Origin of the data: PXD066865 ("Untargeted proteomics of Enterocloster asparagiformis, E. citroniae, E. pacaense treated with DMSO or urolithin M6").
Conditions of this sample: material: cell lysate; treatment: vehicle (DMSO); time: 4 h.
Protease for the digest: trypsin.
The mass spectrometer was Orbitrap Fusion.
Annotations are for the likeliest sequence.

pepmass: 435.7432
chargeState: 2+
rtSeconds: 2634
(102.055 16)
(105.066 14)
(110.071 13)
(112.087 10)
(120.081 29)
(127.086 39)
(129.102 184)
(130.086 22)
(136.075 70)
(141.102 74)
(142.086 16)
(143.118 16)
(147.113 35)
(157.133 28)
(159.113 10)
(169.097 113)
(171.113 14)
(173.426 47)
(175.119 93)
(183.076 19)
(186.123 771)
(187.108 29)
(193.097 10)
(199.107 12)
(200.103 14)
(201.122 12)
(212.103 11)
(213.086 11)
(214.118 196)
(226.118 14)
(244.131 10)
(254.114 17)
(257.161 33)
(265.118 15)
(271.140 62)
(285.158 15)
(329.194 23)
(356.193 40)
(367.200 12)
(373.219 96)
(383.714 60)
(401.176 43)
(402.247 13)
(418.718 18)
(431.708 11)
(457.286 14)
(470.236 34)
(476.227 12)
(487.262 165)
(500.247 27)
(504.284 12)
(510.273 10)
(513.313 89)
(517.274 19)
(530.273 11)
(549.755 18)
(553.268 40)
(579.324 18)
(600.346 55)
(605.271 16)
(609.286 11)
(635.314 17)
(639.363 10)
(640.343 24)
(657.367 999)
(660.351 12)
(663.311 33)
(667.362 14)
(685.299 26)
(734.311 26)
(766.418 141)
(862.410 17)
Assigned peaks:
y1+ +R 175.12
y3+ +PT 373.22
y4+ +N 487.26
y4++ 244.13
y5+ +I 600.35
y6+ +G 657.37
b2+ +NV 214.12
b3+ +G 271.14
y3-NH3+ 356.19
y4-NH3+ 470.24
y6-NH3+ 640.34
b3-NH3+ 254.11
b4-NH3+ 367.20
a2+ 186.12
internal GI-CO 143.12
internal GI 171.11
internal PT 199.11
internal NP 212.10
internal GIN 285.16
Imm-R-NH3 112.09
Plausible peptides: {"NVGINPTR": 0.95}
Calculated mass: 869.4719 Da; Explained intensity: 62%; Backbone bonds with an ion: 5 of 7; Residues the ladder does not order: N1-V2, P6-T7